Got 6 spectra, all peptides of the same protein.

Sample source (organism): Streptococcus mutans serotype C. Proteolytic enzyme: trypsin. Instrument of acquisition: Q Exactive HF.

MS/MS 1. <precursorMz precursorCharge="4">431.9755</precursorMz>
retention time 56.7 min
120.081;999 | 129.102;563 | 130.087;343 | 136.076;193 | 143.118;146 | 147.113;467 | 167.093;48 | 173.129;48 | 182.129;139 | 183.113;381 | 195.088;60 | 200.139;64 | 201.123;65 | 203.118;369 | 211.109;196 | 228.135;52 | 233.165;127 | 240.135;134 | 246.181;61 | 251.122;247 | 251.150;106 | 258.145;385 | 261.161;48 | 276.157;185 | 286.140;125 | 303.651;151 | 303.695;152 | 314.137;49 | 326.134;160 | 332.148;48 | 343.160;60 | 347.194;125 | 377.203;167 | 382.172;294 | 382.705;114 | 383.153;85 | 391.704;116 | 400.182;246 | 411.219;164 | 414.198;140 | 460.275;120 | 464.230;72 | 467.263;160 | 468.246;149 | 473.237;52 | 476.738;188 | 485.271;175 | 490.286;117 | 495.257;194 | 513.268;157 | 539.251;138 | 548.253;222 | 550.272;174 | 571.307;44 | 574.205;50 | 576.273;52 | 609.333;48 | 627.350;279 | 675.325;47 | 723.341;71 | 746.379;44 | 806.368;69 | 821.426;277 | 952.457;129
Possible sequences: {"QVDGIIFMGHHLTEK": 0.99}
Peak assignments:
* 120.08 = imm(F)
* 129.10 = y(1)-18
* 130.09 = y(1)-17
* 147.11 = y(1)
* 167.09 = int(GH-28)
* 195.09 = int(GH)
* 200.14 = a(2)
* 211.11 = b(2)-17
* 228.14 = b(2)
* 233.17 = int(IF-28)
* 251.15 = int(HL)
* 258.15 = y(2)-18
* 261.16 = int(IF)
* 276.16 = y(2)
* 286.14 = int(DGI)
* 326.13 = b(3)-17
* 332.15 = int(GHH)
* 343.16 = b(3)
* 377.20 = y(3)
* 382.17 = b(4)-18
* 382.71 = y(6)^2
* 383.15 = b(4)-17
* 400.18 = b(4)
* 411.22 = y(7)^2
* 476.74 = y(8)^2
* 485.27 = a(5)
* 490.29 = y(4)
* 495.26 = b(5)-18
* 513.27 = b(5)
* 550.27 = y(9)^2
* 609.33 = b(6)-17
* 627.35 = y(5)
* 821.43 = y(7)
* 952.46 = y(8)

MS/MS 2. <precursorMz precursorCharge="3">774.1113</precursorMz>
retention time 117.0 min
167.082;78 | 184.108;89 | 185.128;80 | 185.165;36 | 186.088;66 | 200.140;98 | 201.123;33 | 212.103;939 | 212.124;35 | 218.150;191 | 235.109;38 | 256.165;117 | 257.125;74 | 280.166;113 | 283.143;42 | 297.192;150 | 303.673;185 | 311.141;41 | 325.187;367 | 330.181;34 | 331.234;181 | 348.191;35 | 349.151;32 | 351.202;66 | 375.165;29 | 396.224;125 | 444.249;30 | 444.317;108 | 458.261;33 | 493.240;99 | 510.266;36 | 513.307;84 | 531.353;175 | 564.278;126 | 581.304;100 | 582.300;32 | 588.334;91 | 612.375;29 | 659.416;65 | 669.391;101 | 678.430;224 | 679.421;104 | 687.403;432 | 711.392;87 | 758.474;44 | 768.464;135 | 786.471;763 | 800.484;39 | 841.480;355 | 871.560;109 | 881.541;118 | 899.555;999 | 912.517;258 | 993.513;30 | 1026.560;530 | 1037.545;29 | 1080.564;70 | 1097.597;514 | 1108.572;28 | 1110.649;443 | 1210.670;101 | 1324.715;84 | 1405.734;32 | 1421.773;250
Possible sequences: {"KTTTVGVVIPNIANAYFSILAK": 0.99}
Peak assignments:
* 184.11 = int(PN-28)
* 185.13 = int(IA)
* 186.09 = int(AN)
* 200.14 = y(2)-18
* 201.12 = y(2)-17
* 212.10 = int(PN)
* 218.15 = y(2)
* 235.11 = int(AY)
* 256.17 = int(VGV)
* 257.13 = int(ANA)
* 283.14 = int(YF-28)
* 311.14 = int(YF)
* 325.19 = int(IPN)
* 330.18 = int(FSI-18)
* 331.23 = y(3)
* 348.19 = int(FSI)
* 349.15 = int(NAY)
* 396.22 = int(PNIA)
* 444.32 = y(4)
* 510.27 = int(PNIAN)
* 513.31 = b(5)-18
* 531.35 = y(5)
* 581.30 = int(PNIANA)
* 588.33 = b(6)
* 612.38 = b(12)^2
* 669.39 = b(7)-18
* 687.40 = b(7)
* 711.39 = y(13)^2
* 758.47 = a(8)
* 768.46 = b(8)-18
* 786.47 = b(8)
* 841.48 = y(7)
* 871.56 = a(9)
* 881.54 = b(9)-18
* 899.56 = b(9)
* 912.52 = y(8)
* 1026.56 = y(9)
* 1080.56 = y(10)-17
* 1097.60 = y(10)
* 1110.65 = b(11)
* 1210.67 = y(11)
* 1324.72 = y(12)
* 1421.77 = y(13)

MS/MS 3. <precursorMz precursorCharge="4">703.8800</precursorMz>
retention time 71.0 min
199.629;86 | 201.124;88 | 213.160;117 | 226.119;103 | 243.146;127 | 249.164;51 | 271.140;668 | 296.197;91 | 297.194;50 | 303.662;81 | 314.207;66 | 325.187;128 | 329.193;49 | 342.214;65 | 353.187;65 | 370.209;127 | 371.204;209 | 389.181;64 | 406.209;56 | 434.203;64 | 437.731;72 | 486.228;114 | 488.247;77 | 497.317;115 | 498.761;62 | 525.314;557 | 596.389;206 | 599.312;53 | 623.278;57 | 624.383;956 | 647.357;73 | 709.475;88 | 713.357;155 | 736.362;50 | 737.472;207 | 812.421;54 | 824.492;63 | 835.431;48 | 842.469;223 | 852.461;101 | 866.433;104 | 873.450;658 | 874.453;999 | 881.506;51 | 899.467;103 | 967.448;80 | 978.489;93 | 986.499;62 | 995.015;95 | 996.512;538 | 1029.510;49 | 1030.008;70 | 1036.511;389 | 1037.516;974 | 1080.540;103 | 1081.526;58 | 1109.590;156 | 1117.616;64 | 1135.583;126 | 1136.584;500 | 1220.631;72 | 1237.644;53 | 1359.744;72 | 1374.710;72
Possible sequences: {"ARTPVVLSGTVDLEHQLPSVNIDHSK": 0.99}
Peak assignments:
* 296.20 = int(PVV)
* 329.19 = b(3)
* 353.19 = y(3)-18
* 371.20 = y(3)
* 486.23 = y(4)
* 497.32 = a(5)
* 498.76 = y(9)^2
* 525.31 = b(5)
* 596.39 = a(6)
* 599.31 = y(5)
* 624.38 = b(6)
* 709.48 = a(7)
* 713.36 = y(6)
* 737.47 = b(7)
* 812.42 = y(7)
* 824.49 = b(8)
* 852.46 = b(16)^2
* 866.43 = y(15)^2
* 881.51 = b(9)
* 899.47 = y(8)
* 978.49 = y(9)-18
* 986.50 = y(18)-17^2
* 995.02 = y(18)^2
* 996.51 = y(9)
* 1029.51 = y(19)-18^2
* 1030.01 = y(19)-17^2
* 1109.59 = y(10)
* 1135.58 = y(21)-18^2
* 1220.63 = y(11)-17
* 1237.64 = y(11)
* 1374.71 = y(12)
Further peaks fit a co-eluting peptide: GNVVYPEMLVER (2+, m/z 703.36): b(3) 271.14, b(4) 370.21, y(5) 647.36, y(7) 873.45, y(8) 1036.51

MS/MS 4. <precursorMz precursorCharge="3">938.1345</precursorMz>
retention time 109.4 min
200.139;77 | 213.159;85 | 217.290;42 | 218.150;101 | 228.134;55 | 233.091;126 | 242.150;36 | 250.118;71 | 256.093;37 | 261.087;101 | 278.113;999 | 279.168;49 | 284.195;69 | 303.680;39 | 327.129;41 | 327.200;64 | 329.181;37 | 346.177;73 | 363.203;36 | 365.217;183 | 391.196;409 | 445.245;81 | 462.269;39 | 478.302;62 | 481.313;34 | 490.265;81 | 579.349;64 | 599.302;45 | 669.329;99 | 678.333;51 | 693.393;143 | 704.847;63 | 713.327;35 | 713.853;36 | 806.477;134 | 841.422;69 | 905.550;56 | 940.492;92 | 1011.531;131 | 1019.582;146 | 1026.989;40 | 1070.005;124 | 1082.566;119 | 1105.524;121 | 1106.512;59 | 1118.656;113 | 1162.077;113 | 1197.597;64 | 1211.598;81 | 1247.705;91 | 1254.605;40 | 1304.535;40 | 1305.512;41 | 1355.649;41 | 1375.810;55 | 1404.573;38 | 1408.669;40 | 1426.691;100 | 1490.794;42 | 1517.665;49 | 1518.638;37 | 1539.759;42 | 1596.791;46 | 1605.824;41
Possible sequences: {"YNIVLASSDEDDDKEVNVINTLFAK": 0.99}
Peak assignments:
* 200.14 = y(2)-18
* 213.16 = int(IV)
* 218.15 = y(2)
* 228.13 = int(NI)
* 250.12 = a(2)
* 261.09 = b(2)-17
* 278.11 = b(2)
* 284.20 = int(VLA)
* 327.20 = int(NIV)
* 329.18 = int(INT)
* 363.20 = a(3)
* 365.22 = y(3)
* 391.20 = b(3)
* 462.27 = a(4)
* 478.30 = y(4)
* 490.27 = b(4)
* 579.35 = y(5)
* 693.39 = y(6)
* 806.48 = y(7)
* 905.55 = y(8)
* 1019.58 = y(9)
* 1070.01 = y(19)^2
* 1105.52 = y(20)^2
* 1118.66 = y(10)
* 1162.08 = y(21)^2
* 1211.60 = y(22)^2
* 1247.71 = y(11)
Further peaks fit a co-eluting peptide: KPAALNMDVAADGTALGLF (2+, m/z 937.99): y(2) 279.17, b(5) 481.31, b(8) 841.42, b(9) 940.49, b(10) 1011.53, b(11) 1082.57, b(12) 1197.60, b(13) 1254.61, b(15) 1426.69, b(17) 1596.79

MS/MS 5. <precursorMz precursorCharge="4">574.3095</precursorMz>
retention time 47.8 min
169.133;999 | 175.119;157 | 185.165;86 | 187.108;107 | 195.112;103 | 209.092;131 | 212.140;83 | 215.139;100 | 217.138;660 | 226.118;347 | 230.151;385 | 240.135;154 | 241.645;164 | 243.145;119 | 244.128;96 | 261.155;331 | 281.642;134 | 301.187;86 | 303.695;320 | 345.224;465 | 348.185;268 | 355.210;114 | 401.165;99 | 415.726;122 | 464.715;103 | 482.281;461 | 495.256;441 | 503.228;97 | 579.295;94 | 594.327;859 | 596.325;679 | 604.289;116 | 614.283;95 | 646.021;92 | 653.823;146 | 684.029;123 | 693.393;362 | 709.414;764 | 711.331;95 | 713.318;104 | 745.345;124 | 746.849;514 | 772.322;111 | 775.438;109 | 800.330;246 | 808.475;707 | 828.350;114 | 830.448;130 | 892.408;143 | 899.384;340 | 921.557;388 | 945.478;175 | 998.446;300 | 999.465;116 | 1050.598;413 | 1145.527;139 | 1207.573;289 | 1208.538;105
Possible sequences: {"IMNKEELEEKEIVLNHGIR": 0.99}
Peak assignments:
* 175.12 = y(1)
* 217.14 = a(2)
* 241.65 = y(4)^2
* 345.22 = y(3)
* 355.21 = y(6)^2
* 482.28 = y(4)
* 503.23 = int(MNKE)
* 579.30 = y(5)-17
* 596.33 = y(5)
* 646.02 = y(16)^3
* 684.03 = y(17)^3
* 709.41 = y(6)
* 745.35 = b(6)
* 775.44 = y(13)^2
* 808.48 = y(7)
* 921.56 = y(8)
* 1050.60 = y(9)
Further peaks fit a co-eluting peptide: TKADVDFDHVVFSNK (3+, m/z 574.62): b(2) 230.15, y(2) 261.16, b(3) 301.19, y(3) 348.19, y(4) 495.26, y(5) 594.33, y(6) 693.39, y(7) 830.45, b(8) 892.41, y(8) 945.48, y(10) 1207.57

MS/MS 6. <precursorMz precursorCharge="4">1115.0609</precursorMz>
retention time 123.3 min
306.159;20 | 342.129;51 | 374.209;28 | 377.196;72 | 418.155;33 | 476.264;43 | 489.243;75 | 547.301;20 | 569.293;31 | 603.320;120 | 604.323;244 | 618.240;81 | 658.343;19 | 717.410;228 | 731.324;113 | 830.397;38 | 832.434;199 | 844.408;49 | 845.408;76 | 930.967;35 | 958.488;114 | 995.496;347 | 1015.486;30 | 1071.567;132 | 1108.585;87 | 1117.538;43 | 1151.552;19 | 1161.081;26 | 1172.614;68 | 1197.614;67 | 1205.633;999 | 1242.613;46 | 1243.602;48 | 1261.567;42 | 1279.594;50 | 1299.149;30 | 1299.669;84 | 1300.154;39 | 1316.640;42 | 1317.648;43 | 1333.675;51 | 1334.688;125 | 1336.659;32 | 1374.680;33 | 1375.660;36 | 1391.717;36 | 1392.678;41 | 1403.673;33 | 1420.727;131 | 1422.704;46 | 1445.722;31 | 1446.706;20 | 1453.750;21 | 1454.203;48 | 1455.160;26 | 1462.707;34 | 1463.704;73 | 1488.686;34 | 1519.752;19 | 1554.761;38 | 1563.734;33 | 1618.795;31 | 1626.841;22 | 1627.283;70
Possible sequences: {"KVPEDFEIITSNDSTIALYTRPNMTSISQPIYDLGAVAMR": 0.99}
Peak assignments:
* 306.16 = y(2)
* 342.13 = int(PED)
* 374.21 = int(PIY)
* 377.20 = y(3)
* 418.16 = int(TSND)
* 476.26 = y(4)
* 489.24 = y(9)-18^2
* 547.30 = y(5)
* 569.29 = b(5)
* 603.32 = y(11)^2
* 604.32 = y(6)
* 618.24 = int(PEDFE)
* 658.34 = y(12)-18^2
* 717.41 = y(7)
* 731.32 = int(PEDFEI)
* 830.40 = b(15)-17^2
* 832.43 = y(8)
* 845.41 = b(7)
* 930.97 = b(17)^2
* 958.49 = b(8)
* 995.50 = y(9)
* 1071.57 = b(9)
* 1108.59 = y(10)
* 1161.08 = y(21)^2
* 1172.61 = b(10)
* 1197.61 = b(21)^2
* 1205.63 = y(11)
* 1242.61 = y(22)^2
* 1299.15 = y(23)^2
* 1333.68 = y(12)
* 1334.69 = y(24)^2
* 1420.73 = y(13)
* 1454.20 = b(26)-17^2
* 1462.71 = b(26)^2

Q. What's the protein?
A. Catabolite control protein A (ccpA, O07329).

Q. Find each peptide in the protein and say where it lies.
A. KTTTVGVVIPNIANAYFSILAK (63-84), YNIVLASSDEDDDKEVNVINTLFAK (95-119), QVDGIIFMGHHLTEK (120-134), ARTPVVLSGTVDLEHQLPSVNIDHSK (142-167), KVPEDFEIITSNDSTIALYTRPNMTSISQPIYDLGAVAMR (265-304), IMNKEELEEKEIVLNHGIR (309-327).

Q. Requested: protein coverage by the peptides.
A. 44% of the sequence (147 out of 333 residues).